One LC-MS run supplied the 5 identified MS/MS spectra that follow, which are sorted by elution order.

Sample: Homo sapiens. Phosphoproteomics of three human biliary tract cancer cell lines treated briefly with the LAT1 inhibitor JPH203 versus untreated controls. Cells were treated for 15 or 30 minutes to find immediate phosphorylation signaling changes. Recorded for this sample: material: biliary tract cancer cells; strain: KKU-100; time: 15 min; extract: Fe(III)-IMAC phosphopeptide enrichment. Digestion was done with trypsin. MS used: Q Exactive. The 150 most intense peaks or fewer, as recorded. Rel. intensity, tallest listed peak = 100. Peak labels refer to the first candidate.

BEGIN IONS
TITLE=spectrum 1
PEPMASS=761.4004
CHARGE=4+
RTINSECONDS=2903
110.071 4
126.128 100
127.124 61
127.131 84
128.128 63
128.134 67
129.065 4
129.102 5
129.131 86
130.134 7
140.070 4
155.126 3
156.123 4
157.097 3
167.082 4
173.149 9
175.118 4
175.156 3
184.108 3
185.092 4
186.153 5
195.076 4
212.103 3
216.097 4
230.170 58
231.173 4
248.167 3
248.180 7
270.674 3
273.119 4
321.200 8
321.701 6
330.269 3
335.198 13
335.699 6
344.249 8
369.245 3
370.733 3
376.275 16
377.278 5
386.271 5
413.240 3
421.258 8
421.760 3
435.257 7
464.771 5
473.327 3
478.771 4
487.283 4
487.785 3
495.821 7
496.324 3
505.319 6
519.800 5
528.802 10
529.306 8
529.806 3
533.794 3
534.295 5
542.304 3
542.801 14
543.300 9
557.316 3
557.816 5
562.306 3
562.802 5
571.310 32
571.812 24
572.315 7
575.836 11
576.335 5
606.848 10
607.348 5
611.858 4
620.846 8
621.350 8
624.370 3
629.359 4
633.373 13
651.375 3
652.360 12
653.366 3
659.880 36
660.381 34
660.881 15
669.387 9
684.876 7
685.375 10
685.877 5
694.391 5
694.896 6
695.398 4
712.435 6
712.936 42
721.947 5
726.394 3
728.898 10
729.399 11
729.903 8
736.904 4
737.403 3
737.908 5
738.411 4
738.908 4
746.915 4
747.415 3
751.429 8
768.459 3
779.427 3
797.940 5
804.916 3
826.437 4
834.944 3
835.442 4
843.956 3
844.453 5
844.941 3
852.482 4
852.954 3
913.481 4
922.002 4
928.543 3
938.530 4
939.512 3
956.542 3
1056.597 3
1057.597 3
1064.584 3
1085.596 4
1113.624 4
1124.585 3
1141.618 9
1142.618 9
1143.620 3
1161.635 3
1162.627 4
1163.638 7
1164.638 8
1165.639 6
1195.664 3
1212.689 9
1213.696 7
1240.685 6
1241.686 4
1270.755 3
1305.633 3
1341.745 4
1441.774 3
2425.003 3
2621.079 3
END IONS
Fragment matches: 126.13 is reporter ion | 129.13 is reporter ion | 127.13 is reporter ion | 128.13 is reporter ion | 128.13 is reporter ion | 127.12 is reporter ion | 230.17 is tag ion | 659.88 is y7^2+ | 660.38 is y7^2+ iso1 | 571.31 is b9^2+ | 571.81 is b9^2+ iso1 | 376.28 is y1 | 660.88 is y7^2+ iso2 | 542.80 is b8^2+ | 335.20 is b4^2+ | 633.37 is y3 | 652.36 is b4-NH3 | 575.84 is y5^2+ | 685.38 is b11^2+ iso1 | 669.39 is b4 | 543.30 is b8^2+ iso1 | 1212.69 is a10 | 1142.62 is b9 iso1 | 1141.62 is b9 | 621.35 is b10^2+ iso1 | 751.43 is b5-NH3 | 620.85 is b10^2+ | 1213.70 is a10 iso1 | 495.82 is y4^2+ | 572.32 is b9^2+ iso2 | 130.13 is reporter ion | 435.26 is b6^2+ | 684.88 is b11^2+ | 505.32 is y2 | 694.90 is y8-H3PO4^2+ iso1 | 335.70 is b4^2+ iso1 | 1240.69 is b10 | 386.27 is b1 | 694.39 is y8-H3PO4^2+ | 685.88 is b11^2+ iso2 | 576.34 is y5^2+ iso1 | 534.30 is b8-H2O^2+ iso1 | 377.28 is y1 iso1 | 562.80 is b9-NH3^2+ | 737.91 is y9-H3PO4^2+ | 938.53 is b7-H2O | 1241.69 is b10 iso1 | 478.77 is b7^2+ | 738.91 is y9-H3PO4^2+ iso2 | 695.40 is y8-H3PO4^2+ iso2 | 852.48 is b6-NH3 | 231.17 is tag ion iso1 | 738.41 is y9-H3PO4^2+ iso1 | 1113.62 is a9 | 273.12 is int. SQG | 533.79 is b8-H2O^2+ | 768.46 is b5 | 956.54 is b7 | 939.51 is b7-NH3 | 270.67 is b3^2+ | 1124.59 is b9-NH3 | 653.37 is b4-NH3 iso1 | 928.54 is a7 | 562.31 is b9-H2O^2+ | 496.32 is y4^2+ iso1 | 726.39 is b12-H2O^2+ | 1143.62 is b9 iso2 | 651.38 is b4-H2O
Rank 1: [TMT6plex]-RGPEVTSQGVQTSS[Phospho]PAC[Carbamidomethyl]K[TMT6plex]QEK[TMT6plex] at M+1
Estimated confidence: 0.95
Also possible: none
Elemental formula: C116[13C]12H217N33[15N]3O44PS

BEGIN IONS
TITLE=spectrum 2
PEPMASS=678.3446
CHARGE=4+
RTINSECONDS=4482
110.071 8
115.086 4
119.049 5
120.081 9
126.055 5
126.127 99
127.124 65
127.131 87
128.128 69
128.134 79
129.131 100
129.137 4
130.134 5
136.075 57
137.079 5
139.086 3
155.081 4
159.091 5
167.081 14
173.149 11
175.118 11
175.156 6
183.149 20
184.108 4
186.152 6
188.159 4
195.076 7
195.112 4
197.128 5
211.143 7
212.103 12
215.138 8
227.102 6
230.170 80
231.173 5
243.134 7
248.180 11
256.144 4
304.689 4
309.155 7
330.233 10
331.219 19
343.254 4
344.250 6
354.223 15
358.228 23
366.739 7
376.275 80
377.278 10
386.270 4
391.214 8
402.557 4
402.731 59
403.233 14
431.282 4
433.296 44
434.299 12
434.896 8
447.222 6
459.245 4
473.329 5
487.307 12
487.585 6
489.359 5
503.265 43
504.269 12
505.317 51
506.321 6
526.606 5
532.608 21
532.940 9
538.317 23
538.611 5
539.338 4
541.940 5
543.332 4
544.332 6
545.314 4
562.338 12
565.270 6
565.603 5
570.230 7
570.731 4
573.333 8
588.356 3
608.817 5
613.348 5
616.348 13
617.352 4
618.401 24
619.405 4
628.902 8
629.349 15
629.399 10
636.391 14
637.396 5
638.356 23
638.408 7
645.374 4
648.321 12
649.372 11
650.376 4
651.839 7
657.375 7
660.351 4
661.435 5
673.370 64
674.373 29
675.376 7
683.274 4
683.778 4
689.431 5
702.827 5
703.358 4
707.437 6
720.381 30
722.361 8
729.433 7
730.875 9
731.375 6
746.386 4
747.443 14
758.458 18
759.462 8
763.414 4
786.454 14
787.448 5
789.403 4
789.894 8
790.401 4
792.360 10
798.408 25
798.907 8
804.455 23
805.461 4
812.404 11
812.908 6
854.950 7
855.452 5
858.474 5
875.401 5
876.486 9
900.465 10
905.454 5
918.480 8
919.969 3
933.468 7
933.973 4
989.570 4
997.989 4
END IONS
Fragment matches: 129.13 is reporter ion | 126.13 is reporter ion | 127.13 is reporter ion | 230.17 is tag ion | 376.28 is y1 | 128.13 is reporter ion | 128.13 is reporter ion | 127.12 is reporter ion | 402.73 is b5^2+ | 136.08 is immonium Y | 505.32 is y2 | 618.40 is y3 | 804.46 is b5 | 403.23 is b5^2+ iso1 | 747.44 is y4 | 487.31 is y2-H2O | 812.40 is b13-H3PO4^2+ | 377.28 is y1 iso1 | 730.88 is b12-H3PO4^2+ | 876.49 is y5 | 120.08 is immonium F | 573.33 is b3-NH3 | 729.43 is y4-H2O | 651.84 is b10-H2O^2+ | 933.47 is b15-H3PO4^2+ | 506.32 is y2 iso1 | 731.38 is b12-H3PO4^2+ iso1 | 812.91 is b13-H3PO4^2+ iso1 | 130.13 is reporter ion | 231.17 is tag ion iso1 | 137.08 is immonium Y iso1 | 858.47 is y5-H2O | 661.44 is a4 | 608.82 is b9-NH3^2+ | 689.43 is b4 | 386.27 is b1 | 933.97 is b15-H3PO4^2+ iso1 | 997.99 is b16-H3PO4^2+ | 989.57 is y6 | 129.14 is reporter ion | 805.46 is b5 iso1 | 619.41 is y3 iso1
Rank 1: [TMT6plex]-RGFVN[Deamidated]GSREST[Phospho]GYLEELEK[TMT6plex]
Estimated confidence: 0.90
Also possible: none
Elemental formula: C109[13C]8H187N28[15N]2O41P

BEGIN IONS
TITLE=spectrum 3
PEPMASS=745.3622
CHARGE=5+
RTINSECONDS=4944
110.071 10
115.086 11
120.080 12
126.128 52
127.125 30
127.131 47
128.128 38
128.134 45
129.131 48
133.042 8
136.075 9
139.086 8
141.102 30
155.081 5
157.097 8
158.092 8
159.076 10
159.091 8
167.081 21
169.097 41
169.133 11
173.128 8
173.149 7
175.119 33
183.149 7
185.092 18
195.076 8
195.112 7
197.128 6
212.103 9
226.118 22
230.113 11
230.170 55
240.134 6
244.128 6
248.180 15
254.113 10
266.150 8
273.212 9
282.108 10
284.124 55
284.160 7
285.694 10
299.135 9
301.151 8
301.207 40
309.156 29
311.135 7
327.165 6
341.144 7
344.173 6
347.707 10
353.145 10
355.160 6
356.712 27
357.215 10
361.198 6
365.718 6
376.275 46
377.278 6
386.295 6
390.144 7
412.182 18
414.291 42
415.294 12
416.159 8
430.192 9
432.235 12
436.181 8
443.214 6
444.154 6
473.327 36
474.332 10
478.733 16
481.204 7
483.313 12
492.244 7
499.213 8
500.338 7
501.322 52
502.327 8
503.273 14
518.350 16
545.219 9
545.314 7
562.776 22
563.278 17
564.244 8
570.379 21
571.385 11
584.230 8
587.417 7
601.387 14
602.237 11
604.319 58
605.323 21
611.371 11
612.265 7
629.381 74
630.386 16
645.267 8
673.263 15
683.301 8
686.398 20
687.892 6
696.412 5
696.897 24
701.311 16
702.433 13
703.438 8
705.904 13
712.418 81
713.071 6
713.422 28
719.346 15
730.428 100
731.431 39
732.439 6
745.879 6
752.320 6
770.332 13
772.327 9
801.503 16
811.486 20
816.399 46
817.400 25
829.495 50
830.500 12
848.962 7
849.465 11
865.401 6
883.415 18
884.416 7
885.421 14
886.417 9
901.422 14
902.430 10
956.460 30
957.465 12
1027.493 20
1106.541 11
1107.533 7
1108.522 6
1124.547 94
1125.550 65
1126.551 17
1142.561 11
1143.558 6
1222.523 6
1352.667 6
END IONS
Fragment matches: 730.43 is b5 | 1124.55 is y11-H3PO4 | 712.42 is b5-H2O | 629.38 is b4 | 1125.55 is y11-H3PO4 iso1 | 604.32 is y5 | 230.17 is tag ion | 284.12 is int. PAD | 126.13 is reporter ion | 501.32 is b3 | 829.50 is b6 | 129.13 is reporter ion | 127.13 is reporter ion | 816.40 is y7 | 128.13 is reporter ion | 414.29 is b2 | 169.10 is int. PA | 301.21 is b1 | 731.43 is b5 iso1 | 128.13 is reporter ion | 473.33 is a3 | 175.12 is y1 | 141.10 is int. PA-CO | 956.46 is y9-H3PO4 | 127.13 is reporter ion | 713.42 is b5-H2O iso1 | 817.40 is y7 iso1 | 226.12 is int. GVS-H2O | 562.78 is y11-H3PO4^2+ | 605.32 is y5 iso1 | 167.08 is int. PS-H2O | 811.49 is b6-H2O | 1027.49 is y10-H3PO4 | 185.09 is int. PS | 1126.55 is y11-H3PO4 iso2 | 563.28 is y11-H3PO4^2+ iso1 | 630.39 is b4 iso1 | 478.73 is y9-H3PO4^2+ | 801.50 is a6 | 719.35 is y6 | 601.39 is a4 | 503.27 is y4 | 885.42 is y8-H3PO4 | 702.43 is a5 | 830.50 is b6 iso1 | 483.31 is b3-H2O | 415.29 is b2 iso1 | 957.47 is y9-H3PO4 iso1 | 432.24 is y3 | 169.13 is int. VP-CO | 230.11 is int. QT | 611.37 is b4-H2O | 159.08 is int. GT | 357.22 is int. GVSL | 474.33 is a3 iso1 | 273.21 is a1 | 212.10 is int. QT-H2O | 886.42 is y8-H3PO4 iso1 | 430.19 is int. PSSGT | 703.44 is a5 iso1 | 133.04 is immonium C(cam) | 157.10 is int. GV | 502.33 is b3 iso1 | 266.15 is int. VPS-H2O | 159.09 is immonium W | 158.09 is y1-NH3 | 390.14 is int. C[Carbamidomethyl]TGA | 284.16 is int. VPS | 361.20 is y2 | 344.17 is y2-NH3 | 386.30 is a2 | 197.13 is int. VP | 443.21 is y8-H3PO4^2+ | 444.15 is int. PADC[Carbamidomethyl] | 1222.52 is y11 | 244.13 is int. GVS | 732.44 is b5 iso2 | 240.13 is int. PAA
Rank 1: [TMT6plex]-ALSQTVPSSGTNGVSLPADC[Carbamidomethyl]TGAVPAAS[Phospho]PDTAAWR at M+1
Estimated confidence: 0.90
Also possible: none
Elemental formula: C152[13C]4H251N43[15N]O57PS

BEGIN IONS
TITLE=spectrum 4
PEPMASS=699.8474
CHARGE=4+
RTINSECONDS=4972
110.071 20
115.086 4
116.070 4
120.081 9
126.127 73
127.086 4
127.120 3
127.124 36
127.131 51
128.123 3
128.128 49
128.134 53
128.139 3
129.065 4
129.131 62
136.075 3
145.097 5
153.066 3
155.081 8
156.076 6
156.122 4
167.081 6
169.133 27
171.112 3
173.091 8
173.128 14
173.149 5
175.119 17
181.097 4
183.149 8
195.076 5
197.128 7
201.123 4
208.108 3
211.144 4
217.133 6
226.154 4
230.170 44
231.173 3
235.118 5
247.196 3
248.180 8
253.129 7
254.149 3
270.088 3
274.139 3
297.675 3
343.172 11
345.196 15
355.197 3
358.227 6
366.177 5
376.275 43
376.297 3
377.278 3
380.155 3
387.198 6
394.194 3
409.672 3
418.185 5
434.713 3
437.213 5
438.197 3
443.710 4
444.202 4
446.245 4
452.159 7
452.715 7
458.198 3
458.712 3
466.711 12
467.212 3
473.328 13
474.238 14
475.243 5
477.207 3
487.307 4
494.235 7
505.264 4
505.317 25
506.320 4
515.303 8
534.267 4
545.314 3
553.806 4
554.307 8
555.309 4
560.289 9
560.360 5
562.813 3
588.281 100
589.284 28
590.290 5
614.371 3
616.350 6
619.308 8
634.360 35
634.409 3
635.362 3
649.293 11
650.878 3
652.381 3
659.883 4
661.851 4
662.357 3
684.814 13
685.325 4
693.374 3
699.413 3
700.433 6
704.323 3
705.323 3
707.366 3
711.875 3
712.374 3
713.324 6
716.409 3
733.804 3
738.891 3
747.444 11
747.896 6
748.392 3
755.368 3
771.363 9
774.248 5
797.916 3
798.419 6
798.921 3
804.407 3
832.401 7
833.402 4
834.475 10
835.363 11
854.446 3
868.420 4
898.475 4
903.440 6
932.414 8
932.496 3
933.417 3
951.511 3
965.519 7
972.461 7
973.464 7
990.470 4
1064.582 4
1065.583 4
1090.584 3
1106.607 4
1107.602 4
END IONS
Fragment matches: 588.28 is b3 | 126.13 is reporter ion | 129.13 is reporter ion | 128.13 is reporter ion | 127.13 is reporter ion | 128.13 is reporter ion | 230.17 is tag ion | 127.12 is reporter ion | 589.28 is b3 iso1 | 175.12 is y1 | 345.20 is b1 | 474.24 is b2 | 560.29 is a3 | 120.08 is immonium F | 554.31 is y11-H3PO4^2+ iso1 | 972.46 is b7-H2O | 973.46 is b7-H2O iso1 | 832.40 is b5 | 903.44 is b6 | 387.20 is y3 | 798.42 is y16-H3PO4^2+ iso1 | 475.24 is b2 iso1 | 590.29 is b3 iso2 | 990.47 is b7 | 446.25 is a2 | 833.40 is b5 iso1 | 1106.61 is y11-H3PO4 | 553.81 is y11-H3PO4^2+ | 1107.60 is y11-H3PO4 iso1 | 798.92 is y16-H3PO4^2+ iso2 | 128.12 is reporter ion | 712.37 is y14-H3PO4^2+ iso1 | 128.14 is reporter ion | 231.17 is tag ion iso1 | 711.88 is y14-H3PO4^2+ | 797.92 is y16-H3PO4^2+ | 804.41 is a5 | 274.14 is int. TAT | 127.12 is reporter ion
Rank 1: [TMT6plex]-DENPFASLTATSQPIAAAARS[Phospho]PDR at M+1
Estimated confidence: 0.90
Also possible: none
Elemental formula: C113[13C]4H189N33[15N]O43P

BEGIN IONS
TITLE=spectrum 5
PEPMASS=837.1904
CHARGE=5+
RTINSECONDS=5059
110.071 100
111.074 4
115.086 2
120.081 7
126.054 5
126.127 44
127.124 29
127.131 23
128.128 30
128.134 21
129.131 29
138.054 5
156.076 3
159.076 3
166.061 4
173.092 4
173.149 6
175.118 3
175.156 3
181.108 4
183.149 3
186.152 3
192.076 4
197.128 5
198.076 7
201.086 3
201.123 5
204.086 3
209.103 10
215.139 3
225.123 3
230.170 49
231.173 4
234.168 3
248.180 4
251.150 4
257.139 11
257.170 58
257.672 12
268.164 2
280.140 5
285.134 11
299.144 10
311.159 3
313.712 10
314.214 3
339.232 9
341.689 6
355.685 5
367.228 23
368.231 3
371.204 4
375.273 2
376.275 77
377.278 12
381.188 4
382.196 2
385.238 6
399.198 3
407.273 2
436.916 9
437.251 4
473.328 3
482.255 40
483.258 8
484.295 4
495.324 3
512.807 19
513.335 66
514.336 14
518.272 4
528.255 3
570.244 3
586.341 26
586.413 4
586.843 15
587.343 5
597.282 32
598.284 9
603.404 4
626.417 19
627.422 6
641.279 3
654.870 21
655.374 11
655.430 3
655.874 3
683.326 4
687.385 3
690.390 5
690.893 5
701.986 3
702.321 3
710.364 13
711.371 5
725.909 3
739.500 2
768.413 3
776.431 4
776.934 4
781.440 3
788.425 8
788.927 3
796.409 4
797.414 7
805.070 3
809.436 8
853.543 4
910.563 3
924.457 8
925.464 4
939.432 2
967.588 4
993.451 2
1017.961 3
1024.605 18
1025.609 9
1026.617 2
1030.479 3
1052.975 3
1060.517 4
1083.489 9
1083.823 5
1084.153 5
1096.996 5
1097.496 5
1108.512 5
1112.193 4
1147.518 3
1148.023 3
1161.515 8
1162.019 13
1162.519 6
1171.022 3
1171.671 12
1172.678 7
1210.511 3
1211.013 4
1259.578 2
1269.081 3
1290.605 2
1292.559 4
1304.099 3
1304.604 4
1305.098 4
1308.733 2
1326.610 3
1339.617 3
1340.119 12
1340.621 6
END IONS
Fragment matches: 110.07 is immonium H | 376.28 is y1 | 513.34 is y2 | 257.17 is y2^2+ | 230.17 is tag ion | 126.13 is reporter ion | 482.26 is b2 | 597.28 is b3 | 128.13 is reporter ion | 129.13 is reporter ion | 127.12 is reporter ion | 586.34 is y10^2+ | 367.23 is b1 | 127.13 is reporter ion | 654.87 is y11^2+ | 128.13 is reporter ion | 512.81 is y9^2+ | 626.42 is y3 | 1024.61 is y9 | 586.84 is y10^2+ iso1 | 514.34 is y2 iso1 | 710.36 is b4 | 377.28 is y1 iso1 | 1171.67 is y10 | 257.67 is y2^2+ iso1 | 285.13 is int. HF | 257.14 is int. HF-CO | 655.37 is y11^2+ iso1 | 299.14 is b3^2+ | 209.10 is int. AH | 313.71 is y3^2+ | 436.92 is y11^3+ | 339.23 is a1 | 1025.61 is y9 iso1 | 598.28 is b3 iso1 | 924.46 is b6 | 809.44 is b5 | 483.26 is b2 iso1 | 1172.68 is y10 iso1 | 120.08 is immonium F | 627.42 is y3 iso1 | 355.69 is b4^2+ | 690.39 is y12^2+ | 1108.51 is b8-H3PO4 | 690.89 is y12^2+ iso1 | 711.37 is b4 iso1 | 587.34 is y10^2+ iso2 | 197.13 is int. LT-H2O | 201.12 is int. LS | 280.14 is int. AAH | 111.07 is immonium H iso1 | 776.93 is y14^2+ iso1 | 181.11 is int. AH-CO | 925.46 is b6 iso1 | 967.59 is y8 | 484.30 is y8^2+ | 1211.01 is b20-H3PO4^2+ iso1 | 381.19 is int. TAAH | 853.54 is y6 | 231.17 is tag ion iso1 | 251.15 is int. LH | 776.43 is y14^2+ | 173.09 is int. TA | 437.25 is y11^3+ iso1 | 368.23 is b1 iso1 | 1210.51 is b20-H3PO4^2+ | 725.91 is y13^2+ | 495.32 is y2-H2O | 159.08 is int. SA | 314.21 is y3^2+ iso1 | 781.44 is a5 | 215.14 is int. LT | 910.56 is y7 | 201.09 is int. AE | 655.87 is y11^2+ iso2 | 1308.73 is y11 | 739.50 is y4 | 1026.62 is y9 iso2
Rank 1: [TMT6plex]-HN[Deamidated]DIVDS[Phospho]DSDAEDRGT[Phospho]LSAELTAAHFGGGGGLLHK[TMT6plex]
Estimated confidence: 0.90
Also possible: none
Elemental formula: C165[13C]8H273N47[15N]2O67P2